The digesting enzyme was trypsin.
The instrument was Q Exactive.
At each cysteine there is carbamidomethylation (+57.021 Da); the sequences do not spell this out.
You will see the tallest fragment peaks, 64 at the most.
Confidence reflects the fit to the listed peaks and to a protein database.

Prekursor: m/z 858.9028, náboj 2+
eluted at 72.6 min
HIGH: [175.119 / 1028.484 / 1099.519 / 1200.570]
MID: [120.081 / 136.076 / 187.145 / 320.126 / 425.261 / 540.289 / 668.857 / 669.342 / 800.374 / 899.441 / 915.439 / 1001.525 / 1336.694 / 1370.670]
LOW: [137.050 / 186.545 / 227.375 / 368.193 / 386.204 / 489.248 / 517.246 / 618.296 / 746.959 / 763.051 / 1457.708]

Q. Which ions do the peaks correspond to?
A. 175.119 = y1 +R, 425.261 = y3 +HL, 540.289 = y4 +D, 800.374 = y6 +ME, 899.441 = y7 +V, 1028.484 = y8 +E, 1099.519 = y9 +A, 1200.570 = y10 +T, 1370.670 = y12 +GL, 1457.708 = y13 +S, 517.246 = b6, 618.296 = b7 +T, 489.248 = a6

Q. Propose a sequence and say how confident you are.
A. {"GAMSGLTAEVMEDHLR": "99%"}